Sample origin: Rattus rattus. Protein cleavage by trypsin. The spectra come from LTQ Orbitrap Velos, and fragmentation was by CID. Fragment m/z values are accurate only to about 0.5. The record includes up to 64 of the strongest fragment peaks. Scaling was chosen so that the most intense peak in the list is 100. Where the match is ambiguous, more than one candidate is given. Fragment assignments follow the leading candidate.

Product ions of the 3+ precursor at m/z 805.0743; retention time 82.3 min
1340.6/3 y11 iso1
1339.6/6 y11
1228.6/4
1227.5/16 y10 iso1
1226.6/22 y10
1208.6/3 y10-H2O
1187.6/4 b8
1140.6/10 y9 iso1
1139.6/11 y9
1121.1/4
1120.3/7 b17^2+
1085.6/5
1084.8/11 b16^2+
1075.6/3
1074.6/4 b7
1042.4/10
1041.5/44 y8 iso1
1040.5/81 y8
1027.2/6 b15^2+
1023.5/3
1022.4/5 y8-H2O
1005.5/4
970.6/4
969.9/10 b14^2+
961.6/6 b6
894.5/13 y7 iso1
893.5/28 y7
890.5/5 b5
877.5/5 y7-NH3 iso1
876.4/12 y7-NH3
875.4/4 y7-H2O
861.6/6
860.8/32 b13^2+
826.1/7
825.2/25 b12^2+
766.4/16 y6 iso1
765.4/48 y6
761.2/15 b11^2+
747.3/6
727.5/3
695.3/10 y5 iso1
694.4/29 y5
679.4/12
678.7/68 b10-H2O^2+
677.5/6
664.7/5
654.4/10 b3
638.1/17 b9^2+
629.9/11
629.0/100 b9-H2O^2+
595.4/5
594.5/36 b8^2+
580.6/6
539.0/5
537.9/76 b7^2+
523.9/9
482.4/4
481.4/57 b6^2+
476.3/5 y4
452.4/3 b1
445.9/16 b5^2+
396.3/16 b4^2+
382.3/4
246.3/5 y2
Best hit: (itraq8)-FSDHVALLSVFQAW(diox)DDAR (90%)
Formula: C102[13C]7H161N28[15N]O33 | Matched intensity: 88% | Backbone bonds with an ion: 16 of 17 | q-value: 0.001 | Neutral mass: 2412.201 Da